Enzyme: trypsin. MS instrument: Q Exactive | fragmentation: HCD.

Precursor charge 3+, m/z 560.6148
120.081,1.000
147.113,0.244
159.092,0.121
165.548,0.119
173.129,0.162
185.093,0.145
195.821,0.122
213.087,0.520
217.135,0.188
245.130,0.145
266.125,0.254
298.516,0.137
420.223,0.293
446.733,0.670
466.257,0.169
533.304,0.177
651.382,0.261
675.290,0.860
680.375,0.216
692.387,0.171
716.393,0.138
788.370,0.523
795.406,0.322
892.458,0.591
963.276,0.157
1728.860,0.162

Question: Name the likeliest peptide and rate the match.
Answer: AGHFFDLPDFLSWK (prob. 0.99)

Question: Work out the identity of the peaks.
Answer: 147.11 y1, 420.22 y3, 533.30 y4, 680.38 y5, 795.41 y6, 892.46 y7, 446.73 y7^2, 266.13 b3, 675.29 b6, 788.37 b7, 185.09 PD-CO internal, 213.09 PD internal, 120.08 imm(F), 159.09 imm(W)